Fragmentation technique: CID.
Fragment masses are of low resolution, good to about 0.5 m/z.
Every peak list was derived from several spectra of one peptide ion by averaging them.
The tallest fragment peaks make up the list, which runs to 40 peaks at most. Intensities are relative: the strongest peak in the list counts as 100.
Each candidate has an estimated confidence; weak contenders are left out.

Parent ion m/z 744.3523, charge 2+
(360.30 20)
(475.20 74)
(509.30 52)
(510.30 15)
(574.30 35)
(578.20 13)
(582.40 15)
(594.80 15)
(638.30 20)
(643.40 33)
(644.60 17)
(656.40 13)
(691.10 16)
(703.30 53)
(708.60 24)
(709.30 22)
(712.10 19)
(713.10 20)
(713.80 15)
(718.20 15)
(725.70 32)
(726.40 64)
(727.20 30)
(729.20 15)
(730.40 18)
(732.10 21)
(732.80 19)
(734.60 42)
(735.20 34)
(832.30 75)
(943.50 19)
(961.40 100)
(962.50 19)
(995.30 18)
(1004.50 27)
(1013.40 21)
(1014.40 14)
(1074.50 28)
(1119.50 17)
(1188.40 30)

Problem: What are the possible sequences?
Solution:
* EAVNLEEEVDNAR: almost certain, 99%

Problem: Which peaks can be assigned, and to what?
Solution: 961.40 = y8 | 832.30 = y7 | 475.20 = y4 | 703.30 = y6 | 509.30 = b5-H2O | 574.30 = y5 | 735.20 = precursor-H2O++ | 1188.40 = y10 | 1074.50 = y9 | 1013.40 = b9 | 360.30 = y3 | 638.30 = b6-H2O | 962.50 = y8 isotope | 594.80 = y10++ | 1014.40 = b9 isotope | 656.40 = b6